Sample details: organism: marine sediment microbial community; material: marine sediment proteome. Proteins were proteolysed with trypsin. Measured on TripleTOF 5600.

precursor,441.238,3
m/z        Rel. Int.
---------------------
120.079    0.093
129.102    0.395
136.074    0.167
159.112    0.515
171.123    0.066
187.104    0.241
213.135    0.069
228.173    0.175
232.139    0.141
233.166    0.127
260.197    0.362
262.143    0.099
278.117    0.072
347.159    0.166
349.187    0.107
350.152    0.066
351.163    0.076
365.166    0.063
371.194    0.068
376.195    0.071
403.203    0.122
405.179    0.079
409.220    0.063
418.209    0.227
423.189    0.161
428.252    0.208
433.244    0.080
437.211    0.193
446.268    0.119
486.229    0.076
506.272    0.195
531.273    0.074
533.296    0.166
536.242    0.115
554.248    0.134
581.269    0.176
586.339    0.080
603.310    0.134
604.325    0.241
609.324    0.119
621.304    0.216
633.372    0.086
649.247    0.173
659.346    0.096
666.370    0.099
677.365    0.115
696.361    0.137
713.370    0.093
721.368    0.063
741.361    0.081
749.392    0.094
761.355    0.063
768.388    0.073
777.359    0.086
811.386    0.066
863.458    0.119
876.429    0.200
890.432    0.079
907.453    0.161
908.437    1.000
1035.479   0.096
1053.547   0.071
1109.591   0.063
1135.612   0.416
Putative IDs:
1) SVVKPDSYADIK 99%
Matched intensity: 42% | Bonds covered: 7 of 11 | Order taken from the database: S1-V2, V3-K4, A9-D10, I11-K12
Peak assignments: y8+ at 908.437 | a2+ at 159.112 | y10+ at 1135.612 | y1-H2O+ at 129.102 | y2+ at 260.197 | b2+ at 187.104 | y4-H2O+ at 428.252 | PDSYAD internal at 649.247 | Y immonium at 136.074 | y6+ at 696.361 | y4+ at 446.268 | y5+ at 609.324 | b7+ at 713.370 | y8-H2O+ at 890.432 | y7+ at 811.386